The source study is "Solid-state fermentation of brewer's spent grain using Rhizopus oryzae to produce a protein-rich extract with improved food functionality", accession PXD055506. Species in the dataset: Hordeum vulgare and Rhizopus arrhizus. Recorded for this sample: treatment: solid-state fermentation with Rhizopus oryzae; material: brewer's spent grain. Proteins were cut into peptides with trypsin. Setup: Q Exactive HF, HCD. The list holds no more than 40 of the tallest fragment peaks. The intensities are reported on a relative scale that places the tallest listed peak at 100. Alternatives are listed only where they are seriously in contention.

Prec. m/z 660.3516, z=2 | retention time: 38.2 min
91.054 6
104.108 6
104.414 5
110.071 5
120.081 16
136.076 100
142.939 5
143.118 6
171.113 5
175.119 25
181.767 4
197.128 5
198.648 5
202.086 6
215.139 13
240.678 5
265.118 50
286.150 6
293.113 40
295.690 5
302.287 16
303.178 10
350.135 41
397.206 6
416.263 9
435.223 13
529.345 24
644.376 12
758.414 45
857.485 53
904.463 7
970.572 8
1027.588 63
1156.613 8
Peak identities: y1 +R 175.119, y2 +Q 303.178, y3 +I 416.263, y4 +L 529.345, y5 +D 644.376, y6 +N 758.414, y7 +V 857.485, y8 +L 970.572, y9 +G 1027.588, b2 +YE 293.113, b3 +G 350.135, y2-NH3 286.150, a2 265.118, internal GL-CO 143.118, internal GL 171.113, Imm-Y 136.076
ID: YEGLVNDLIQR - 99%
Mods: none | Mass error: +0.4 ppm | Bonds covered: 9 of 10 | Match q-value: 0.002 | Species: Rhizopus oryzae | Observed mass: 1318.689 Da